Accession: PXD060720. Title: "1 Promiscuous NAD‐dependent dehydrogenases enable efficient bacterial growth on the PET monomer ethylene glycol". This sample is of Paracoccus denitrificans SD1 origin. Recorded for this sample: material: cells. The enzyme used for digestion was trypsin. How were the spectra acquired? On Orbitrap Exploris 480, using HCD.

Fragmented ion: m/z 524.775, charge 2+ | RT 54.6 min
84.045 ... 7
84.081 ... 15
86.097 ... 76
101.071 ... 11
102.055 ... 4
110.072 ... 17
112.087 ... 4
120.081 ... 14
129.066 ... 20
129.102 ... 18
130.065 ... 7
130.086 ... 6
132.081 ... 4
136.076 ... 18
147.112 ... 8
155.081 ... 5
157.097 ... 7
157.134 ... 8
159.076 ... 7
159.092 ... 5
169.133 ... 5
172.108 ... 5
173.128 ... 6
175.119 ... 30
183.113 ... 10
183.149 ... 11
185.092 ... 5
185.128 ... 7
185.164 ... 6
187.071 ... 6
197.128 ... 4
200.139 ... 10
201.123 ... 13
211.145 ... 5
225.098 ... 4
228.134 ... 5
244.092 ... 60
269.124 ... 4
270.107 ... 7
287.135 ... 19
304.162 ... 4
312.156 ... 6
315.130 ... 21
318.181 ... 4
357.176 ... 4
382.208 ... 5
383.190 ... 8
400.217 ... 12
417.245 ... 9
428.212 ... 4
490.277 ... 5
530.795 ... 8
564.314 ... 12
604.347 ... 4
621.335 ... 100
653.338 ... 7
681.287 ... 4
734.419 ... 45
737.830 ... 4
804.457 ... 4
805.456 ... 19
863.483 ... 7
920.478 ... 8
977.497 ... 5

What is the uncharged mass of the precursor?
That works out to 1047.535 Da: (m/z − 1.00728) × 2.

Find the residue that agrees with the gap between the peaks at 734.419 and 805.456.
The observed gap, 71.037, agrees with the residue mass of alanine (A), 71.037.

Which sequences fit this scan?
AGDALGFIER
Match probability: 0.99

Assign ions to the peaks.
175.119: y1 +R; 304.162: y2 +E; 417.245: y3 +I; 564.314: y4 +F; 621.335: y5 +G; 734.419: y6 +L; 805.456: y7 +A; 920.478: y8 +D; 977.497: y9 +G; 129.066: b2 +AG; 244.092: b3 +D; 315.130: b4 +A; 428.212: b5 +L; 287.135: y2-NH3; 400.217: y3-NH3; 101.071: a2; 157.134: internal-AL-CO; 159.076: internal-DA-CO; 185.128: internal-AL; 187.071: internal-DA; 318.181: internal-LGF; 357.176: internal-GDAL; 84.045: imm(E-H2O); 86.097: imm(L/I); 102.055: imm(E); 112.087: imm(R-NH3); 120.081: imm(F)

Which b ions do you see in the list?
b2, b3, b4 and b5.

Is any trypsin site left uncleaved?
Zero.

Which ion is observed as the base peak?
m/z 621.335: y5, the last 5 residues (GFIER), charge 1+.